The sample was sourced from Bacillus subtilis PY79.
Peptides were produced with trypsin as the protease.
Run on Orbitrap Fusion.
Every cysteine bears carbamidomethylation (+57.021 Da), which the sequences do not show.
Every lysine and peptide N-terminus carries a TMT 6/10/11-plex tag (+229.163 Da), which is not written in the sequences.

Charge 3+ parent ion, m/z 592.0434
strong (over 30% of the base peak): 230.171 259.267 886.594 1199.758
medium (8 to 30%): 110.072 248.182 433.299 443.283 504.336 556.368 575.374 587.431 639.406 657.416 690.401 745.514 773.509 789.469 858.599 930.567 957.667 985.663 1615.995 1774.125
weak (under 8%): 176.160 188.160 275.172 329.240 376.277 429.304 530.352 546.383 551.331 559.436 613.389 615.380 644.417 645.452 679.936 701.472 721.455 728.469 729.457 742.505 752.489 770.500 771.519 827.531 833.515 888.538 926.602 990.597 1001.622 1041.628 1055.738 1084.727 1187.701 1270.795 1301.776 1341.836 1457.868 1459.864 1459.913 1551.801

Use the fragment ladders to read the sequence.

Since the precursor at m/z 592.0434 has charge 3+, its neutral mass is 1773.108 Da.

Take water plus a proton (19.018) as the start and read the y series from the C-terminus:
y1 376.277: +357.259 = K(+229.16)
y2 433.299: +57.022 = G
y3 504.336: +71.037 = A
y4 575.374: +71.038 = A
y5 690.401: +115.027 = D
y6 789.469: +99.068 = V
y7 888.538: +99.069 = V
y8 1001.622: +113.084 = L/I
y9 1187.701: +186.079 = W
How far from the last y ion to MH+? 586.41 = K(+229.16) with the terminal +229.16

b ladder, starting at 1.007 for a proton, read from the N-terminus:
b1 587.431: +586.424 = K(+229.16) with the terminal +229.16
b2 773.509: +186.078 = W
b3 886.594: +113.085 = L/I
b4 985.663: +99.069 = V
b5 1084.727: +99.064 = V
b6 1199.758: +115.031 = D
b7 1270.795: +71.037 = A
b8 1341.836: +71.041 = A
MH+ - H2O - last b ion: 414.27 = a gap, perhaps G + K(+229.16)

So the match is KWLVVDAAGK, and its mass works out to 1773.112 Da. The mass differences alone cannot distinguish L from I.

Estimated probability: 0.99
Peaks accounted for: 230.171 is intact tag, 376.277 is y1, 433.299 is y2, 504.336 is y3, 559.436 is a1, 575.374 is y4, 587.431 is b1, 690.401 is y5, 745.514 is a2, 773.509 is b2, 789.469 is y6, 858.599 is a3, 886.594 is b3, 888.538 is y7, 957.667 is a4, 985.663 is b4, 1001.622 is y8, 1084.727 is b5, 1187.701 is y9, 1199.758 is b6, 1270.795 is b7, 1341.836 is b8, 1774.125 is p